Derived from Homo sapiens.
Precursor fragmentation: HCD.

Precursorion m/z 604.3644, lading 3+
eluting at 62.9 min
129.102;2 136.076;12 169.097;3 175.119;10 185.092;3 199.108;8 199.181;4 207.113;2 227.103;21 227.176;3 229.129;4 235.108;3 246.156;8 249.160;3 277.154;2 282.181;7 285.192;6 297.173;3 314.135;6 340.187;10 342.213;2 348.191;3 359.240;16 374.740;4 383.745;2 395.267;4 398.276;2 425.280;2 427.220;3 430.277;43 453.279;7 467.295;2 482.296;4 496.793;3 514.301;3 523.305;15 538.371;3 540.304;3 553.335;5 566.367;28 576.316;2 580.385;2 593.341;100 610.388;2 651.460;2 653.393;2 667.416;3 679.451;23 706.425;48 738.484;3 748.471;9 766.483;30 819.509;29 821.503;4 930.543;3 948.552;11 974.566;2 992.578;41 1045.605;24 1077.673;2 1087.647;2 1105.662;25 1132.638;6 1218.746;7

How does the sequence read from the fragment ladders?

Precursor: m/z 604.3644; charge: 3+; neutral mass: 1810.071 Da.

Reading from the C-terminal end, the y series starts at water plus a proton (19.018):
y1 175.119: +156.101 = R
y2 246.156: +71.037 = A
y3 359.240: +113.084 = L/I
y4 430.277: +71.037 = A
y5 593.341: +163.064 = Y
y6 706.425: +113.084 = L/I
y7 819.509: +113.084 = L/I
y8 948.552: +129.043 = E
y9 1045.605: +97.053 = P
y10 1132.638: +87.033 = S
From the end of the y ladder to the whole peptide (MH+): 678.44 = a gap, not read here

b series from the N-terminal end, starting value H+ (1.007):
b(n) 285.192: +284.185 = tentatively K + R, order unknown
b(n) 453.279: +168.087 = tentatively A + P, order unknown
b(n) 566.367: +113.088 = L/I
b(n) 679.451: +113.084 = L/I
b(n) 766.483: +87.032 = S
b(n) 992.578: +226.095 = tentatively E + P, order unknown
b(n) 1105.662: +113.084 = L/I
b(n) 1218.746: +113.084 = L/I

What the steps support is [gap 284.185][gap 168.087]LLSPELLYALAR; they leave the rest open. L is written for L/I.

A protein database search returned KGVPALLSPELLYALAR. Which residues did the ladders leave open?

KGV weighs 284.185, for the gap of 284.185.
PA weighs 168.090, for the gap of 168.087.
Calculated mass 1810.072 Da; observed 1810.071 Da.

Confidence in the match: very strong, 99%
Peak annotations:
| m/z | ion |
|---|---|
| 175.119 | y1 |
| 246.156 | y2 |
| 359.240 | y3 |
| 430.277 | y4 |
| 593.341 | y5 |
| 297.173 | y5(2+) |
| 706.425 | y6 |
| 819.509 | y7 |
| 948.552 | y8 |
| 1045.605 | y9 |
| 523.305 | y9(2+) |
| 1132.638 | y10 |
| 285.192 | b3 |
| 453.279 | b5 |
| 566.367 | b6 |
| 679.451 | b7 |
| 766.483 | b8 |
| 383.745 | b8(2+) |
| 992.578 | b10 |
| 496.793 | b10(2+) |
| 1105.662 | b11 |
| 553.335 | b11(2+) |
| 1218.746 | b12 |
| 229.129 | y2-NH3 |
| 342.213 | y3-NH3 |
| 576.316 | y5-NH3 |
| 930.543 | y8-H2O |
| 514.301 | y9-H2O(2+) |
| 169.097 | b2-NH3 |
| 748.471 | b8-H2O |
| 374.740 | b8-H2O(2+) |
| 974.566 | b10-H2O |
| 1087.647 | b11-H2O |
| 538.371 | a6 |
| 651.460 | a7 |
| 738.484 | a8 |
| 1077.673 | a11 |
| 185.092 | SP internal |
| 199.108 | PE-CO internal |
| 199.181 | LL-CO internal |
| 207.113 | YA-CO internal |
| 227.103 | PE internal |
| 227.176 | LL internal |
| 235.108 | YA internal |
| 249.160 | LY-CO internal |
| 277.154 | LY internal |
| 282.181 | PAL internal |
| 314.135 | SPE internal |
| 340.187 | PEL internal |
| 348.191 | LYA internal |
| 395.267 | PALL internal |
| 427.220 | LSPE internal |
| 482.296 | PALLS internal |
| 136.076 | immonium Y |